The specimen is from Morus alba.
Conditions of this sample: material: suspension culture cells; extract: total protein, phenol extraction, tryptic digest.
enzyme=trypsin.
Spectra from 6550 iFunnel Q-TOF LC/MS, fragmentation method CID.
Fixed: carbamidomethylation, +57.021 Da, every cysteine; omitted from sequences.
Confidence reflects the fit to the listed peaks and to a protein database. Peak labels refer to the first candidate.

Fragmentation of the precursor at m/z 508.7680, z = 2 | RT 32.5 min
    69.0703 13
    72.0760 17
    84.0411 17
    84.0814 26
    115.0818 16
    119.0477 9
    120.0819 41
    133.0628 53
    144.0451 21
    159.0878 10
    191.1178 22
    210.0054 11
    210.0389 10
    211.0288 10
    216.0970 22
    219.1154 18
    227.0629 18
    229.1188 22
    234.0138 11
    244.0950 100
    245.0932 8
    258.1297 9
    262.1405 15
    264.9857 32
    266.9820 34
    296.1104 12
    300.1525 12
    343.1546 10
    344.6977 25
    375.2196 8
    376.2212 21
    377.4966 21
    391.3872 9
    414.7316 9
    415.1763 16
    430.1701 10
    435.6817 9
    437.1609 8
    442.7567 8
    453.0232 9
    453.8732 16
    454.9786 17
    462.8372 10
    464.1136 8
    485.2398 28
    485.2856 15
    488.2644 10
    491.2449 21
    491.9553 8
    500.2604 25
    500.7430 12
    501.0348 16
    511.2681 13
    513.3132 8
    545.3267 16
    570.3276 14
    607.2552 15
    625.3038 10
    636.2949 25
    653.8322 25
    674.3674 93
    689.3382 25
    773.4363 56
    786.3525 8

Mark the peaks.
84.08: imm(K-NH3)
216.10: a2
227.06: b2-NH3
244.10: b2
262.14: y2
300.15: internal-VEA
343.15: b3
375.22: y3
500.26: parent-NH3^2
545.33: y5
674.37: y6
773.44: y7

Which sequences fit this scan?
DQVEAVIDK, probability 98%

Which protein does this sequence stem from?
Nitrogen regulatory protein P-II-like protein (L484_018783, W9R4B9, Morus notabilis), residues 147 to 155.

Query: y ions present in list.
y2, y3, y5, y6 and y7.